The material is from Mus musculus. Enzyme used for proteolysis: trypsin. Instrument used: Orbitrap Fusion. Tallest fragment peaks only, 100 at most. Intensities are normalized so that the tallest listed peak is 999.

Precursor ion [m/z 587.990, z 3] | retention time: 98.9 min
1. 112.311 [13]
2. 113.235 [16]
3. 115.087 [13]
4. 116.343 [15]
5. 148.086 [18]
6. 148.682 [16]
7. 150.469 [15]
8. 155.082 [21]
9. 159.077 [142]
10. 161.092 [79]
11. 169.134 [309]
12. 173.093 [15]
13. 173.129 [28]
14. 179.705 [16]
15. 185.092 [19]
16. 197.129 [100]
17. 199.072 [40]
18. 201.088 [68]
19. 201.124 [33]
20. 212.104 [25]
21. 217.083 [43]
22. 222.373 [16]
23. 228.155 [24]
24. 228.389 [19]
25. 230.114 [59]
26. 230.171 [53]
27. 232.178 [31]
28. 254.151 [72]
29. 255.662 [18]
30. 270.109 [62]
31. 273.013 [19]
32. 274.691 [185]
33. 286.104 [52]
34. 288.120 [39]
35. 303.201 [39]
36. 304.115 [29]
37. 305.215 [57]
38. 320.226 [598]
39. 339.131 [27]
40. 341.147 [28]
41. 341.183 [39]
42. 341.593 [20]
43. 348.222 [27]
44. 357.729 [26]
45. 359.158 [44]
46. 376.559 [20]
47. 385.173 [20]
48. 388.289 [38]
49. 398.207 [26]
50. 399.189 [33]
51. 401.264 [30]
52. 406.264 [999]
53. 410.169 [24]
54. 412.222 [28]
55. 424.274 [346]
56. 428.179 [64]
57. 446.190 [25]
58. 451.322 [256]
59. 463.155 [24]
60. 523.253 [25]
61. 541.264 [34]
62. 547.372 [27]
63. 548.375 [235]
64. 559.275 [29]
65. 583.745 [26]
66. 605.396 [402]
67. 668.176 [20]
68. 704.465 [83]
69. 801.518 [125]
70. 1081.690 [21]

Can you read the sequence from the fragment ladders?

The precursor sits at m/z 587.990 with charge 3+, so the neutral mass is 1760.948 Da.

Stepping through the y ions from the C-terminus, beginning from water plus a proton (19.018):
y1 451.322: +432.304 = K(+304.21)
y2 548.375: +97.053 = P
y3 605.396: +57.021 = G
y4 704.465: +99.069 = V
y5 801.518: +97.053 = P
MH+ - last y ion: 960.44 = an unread stretch

Start at 1.007 (a proton) and follow the b series from the N-terminus:
b2 159.077: +158.070 = a gap that fits A + S, or G + T (order open)
b3 230.114: +71.037 = A
b4 359.158: +129.044 = E
b5 446.190: +87.032 = S
b6 559.275: +113.085 = L/I

b 559.275 plus y 801.518 differs from the neutral mass plus two protons by 402.17 = an unread stretch

These singly charged ions give only part of the sequence: [158.070]AESL[402.17]PVGPK[TMTpro]. L = Leu or Ile.

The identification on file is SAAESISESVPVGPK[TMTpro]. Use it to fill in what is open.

The gap of 158.070 is SA, calculated 158.069.
The gap of 402.17 is SESV, calculated 402.175.
The whole peptide comes to 1760.948 Da, against 1760.948 measured.

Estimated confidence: 0.99
Labelled peaks:
159.077: b2
212.104: b3-H2O
230.114: b3
254.151: int PVG
270.109: int AES-H2O
274.691: y2++
286.104: int SES-H2O
288.120: int AES
303.201: y3++
304.115: int SES
305.215: intact tag
341.147: b4-H2O
359.158: b4
401.264: y5++
428.179: b5-H2O
446.190: b5
451.322: y1
541.264: b6-H2O
548.375: y2
559.275: b6
605.396: y3
704.465: y4
801.518: y5